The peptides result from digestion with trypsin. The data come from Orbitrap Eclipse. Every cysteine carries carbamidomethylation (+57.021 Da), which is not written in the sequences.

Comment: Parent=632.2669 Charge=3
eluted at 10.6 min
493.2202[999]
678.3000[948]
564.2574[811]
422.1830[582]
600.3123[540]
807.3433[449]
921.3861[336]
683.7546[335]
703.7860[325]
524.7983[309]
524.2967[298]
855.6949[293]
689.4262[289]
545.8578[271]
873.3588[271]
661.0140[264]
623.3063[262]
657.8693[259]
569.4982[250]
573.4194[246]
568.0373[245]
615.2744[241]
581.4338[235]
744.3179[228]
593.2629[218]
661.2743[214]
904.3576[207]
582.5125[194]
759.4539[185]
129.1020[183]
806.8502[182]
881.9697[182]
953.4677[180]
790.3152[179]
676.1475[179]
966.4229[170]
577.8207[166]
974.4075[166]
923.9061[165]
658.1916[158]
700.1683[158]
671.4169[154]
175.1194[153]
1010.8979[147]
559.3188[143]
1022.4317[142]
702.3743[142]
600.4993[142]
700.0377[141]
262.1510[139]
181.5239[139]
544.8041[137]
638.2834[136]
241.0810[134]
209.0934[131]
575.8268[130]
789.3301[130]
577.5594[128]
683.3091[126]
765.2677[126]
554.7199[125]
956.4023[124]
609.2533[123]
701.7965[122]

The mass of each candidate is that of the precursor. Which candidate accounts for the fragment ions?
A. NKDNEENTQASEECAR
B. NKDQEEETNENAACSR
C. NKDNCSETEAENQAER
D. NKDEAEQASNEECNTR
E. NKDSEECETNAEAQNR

B = NKDQEEETNENAACSR.

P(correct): 0.98
Explained peaks:
  175.12 y1
  262.15 y2
  422.18 y3
  493.22 y4
  564.26 y5
  609.25 b10++
  615.27 b5
  661.27 y6-NH3
  678.30 y6
  701.80 b12++
  744.32 b6
  789.33 y7-H2O
  790.32 y7-NH3
  807.34 y7
  873.36 b7
  904.36 y8-NH3
  921.39 y8
  956.40 b8-H2O
  974.41 b8
  1022.43 y9